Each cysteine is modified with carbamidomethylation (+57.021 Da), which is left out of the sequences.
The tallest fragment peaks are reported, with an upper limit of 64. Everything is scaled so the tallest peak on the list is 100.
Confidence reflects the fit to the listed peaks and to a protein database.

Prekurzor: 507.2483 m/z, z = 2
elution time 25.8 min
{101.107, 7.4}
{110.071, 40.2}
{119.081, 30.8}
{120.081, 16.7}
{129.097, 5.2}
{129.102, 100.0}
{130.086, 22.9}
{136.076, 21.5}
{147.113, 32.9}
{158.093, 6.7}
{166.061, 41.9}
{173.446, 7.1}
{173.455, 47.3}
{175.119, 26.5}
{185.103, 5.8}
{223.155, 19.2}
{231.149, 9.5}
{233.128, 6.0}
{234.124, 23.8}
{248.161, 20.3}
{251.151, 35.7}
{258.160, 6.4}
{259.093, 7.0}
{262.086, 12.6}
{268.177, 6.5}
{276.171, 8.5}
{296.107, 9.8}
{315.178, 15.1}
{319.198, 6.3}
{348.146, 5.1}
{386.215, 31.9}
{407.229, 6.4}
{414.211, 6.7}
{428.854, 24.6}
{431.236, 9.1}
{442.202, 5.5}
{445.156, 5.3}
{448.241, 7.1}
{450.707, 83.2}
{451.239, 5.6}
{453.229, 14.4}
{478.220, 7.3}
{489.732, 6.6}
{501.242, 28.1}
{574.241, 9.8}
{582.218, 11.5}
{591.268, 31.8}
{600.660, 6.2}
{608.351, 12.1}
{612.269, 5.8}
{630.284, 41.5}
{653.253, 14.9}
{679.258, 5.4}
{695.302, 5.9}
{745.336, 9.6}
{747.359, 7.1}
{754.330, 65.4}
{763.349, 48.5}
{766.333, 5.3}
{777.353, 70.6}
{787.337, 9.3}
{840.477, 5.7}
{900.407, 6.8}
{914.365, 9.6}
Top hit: IHGEEEATK
Estimated probability: 99%
Other candidates: none
Mods: none
Formula: C42H68N12O17
Share of listed intensity explained: 37%
Protein: Tyrosine--tRNA ligase (tyrS, Q8RH57)
Position in protein: 306-314
Species: Fusobacterium nucleatum
Specificity: one end was not made by the enzyme
Order not fixed by the main ion series: G3-E5
What each peak is:
y1-H2O+ 129.102
y8++ 450.707
y7+ 763.349
H immonium 110.071
b2+ 251.151
y1+ 147.113
y1-NH3+ 130.086
y2+ 248.161
a2+ 223.155
y7-H2O+ 745.336
K immonium 101.107
y4+ 448.241
y8+ 900.407
y3+ 319.198
b6+ 695.302
int. GEEE 445.156
b7+ 766.333

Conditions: The sample originates from Fusobacterium nucleatum subsp. nucleatum ATCC 23726. Sample details: strain: ATCC 23726; material: cells; genome: NZ_CP028109.1. Cleavage enzyme: trypsin. Instrument: Orbitrap Fusion (fragmentation by HCD).